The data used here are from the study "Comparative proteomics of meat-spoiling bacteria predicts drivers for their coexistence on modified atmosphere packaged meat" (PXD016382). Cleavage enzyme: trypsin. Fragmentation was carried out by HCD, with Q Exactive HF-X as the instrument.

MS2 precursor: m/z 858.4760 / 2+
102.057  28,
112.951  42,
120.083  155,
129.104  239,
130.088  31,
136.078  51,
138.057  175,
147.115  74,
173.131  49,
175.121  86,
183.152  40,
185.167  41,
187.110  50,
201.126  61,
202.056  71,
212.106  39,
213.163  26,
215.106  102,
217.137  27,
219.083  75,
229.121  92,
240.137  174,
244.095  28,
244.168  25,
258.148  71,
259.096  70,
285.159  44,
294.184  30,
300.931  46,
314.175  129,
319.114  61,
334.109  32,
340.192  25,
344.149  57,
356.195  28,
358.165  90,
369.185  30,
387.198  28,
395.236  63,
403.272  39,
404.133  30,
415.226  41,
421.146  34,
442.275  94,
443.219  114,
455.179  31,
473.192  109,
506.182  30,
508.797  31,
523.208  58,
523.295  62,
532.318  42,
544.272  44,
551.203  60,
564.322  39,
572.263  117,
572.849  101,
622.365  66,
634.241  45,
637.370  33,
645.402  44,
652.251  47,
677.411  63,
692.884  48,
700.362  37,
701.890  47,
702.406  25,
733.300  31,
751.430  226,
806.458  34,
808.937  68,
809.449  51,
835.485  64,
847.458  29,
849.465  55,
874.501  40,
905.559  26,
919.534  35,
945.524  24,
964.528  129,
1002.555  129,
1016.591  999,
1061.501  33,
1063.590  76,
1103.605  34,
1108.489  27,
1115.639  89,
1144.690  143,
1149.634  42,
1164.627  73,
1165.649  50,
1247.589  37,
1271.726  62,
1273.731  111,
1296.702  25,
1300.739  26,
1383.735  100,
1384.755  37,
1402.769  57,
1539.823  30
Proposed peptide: VDVEEKPLELFLER
Confidence: very strong, 99%
Bonds covered: 11 of 13 | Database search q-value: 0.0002 | Source protein: YvlB/LiaX N-terminal domain-containing protein (RAK27_08825, A0AAW9JT34) | Position in protein: 149-162 | Species: Carnobacterium maltaromaticum | Measured neutral mass: 1714.937 Da
Annotation: {"y1": 175.121, "y4": 564.322, "y5": 677.411, "y6": 806.458, "y7": 919.534, "y8": 1016.591, "y8 2+": 508.797, "y9": 1144.690, "y9 2+": 572.849, "y10": 1273.731, "y10 2+": 637.370, "y11": 1402.769, "y11 2+": 701.890, "y12 2+": 751.430, "y13 2+": 808.937, "b2": 215.106, "b3": 314.175, "b4": 443.219, "b5": 572.263, "b6": 700.362, "y11-H2O": 1384.755, "y11-H2O 2+": 692.884, "a2": 187.110, "a4": 415.226, "a5": 544.272, "prec-H2O 2+": 849.465, "int. VE-CO": 201.126, "int. VE": 229.121, "int. EK-H2O": 240.137, "int. EK": 258.148, "int. EE": 259.096, "int. PLE": 340.192, "int. DVE": 344.149, "int. VEE": 358.165, "int. DVEE": 473.192, "Imm-E": 102.057, "Imm-F": 120.083}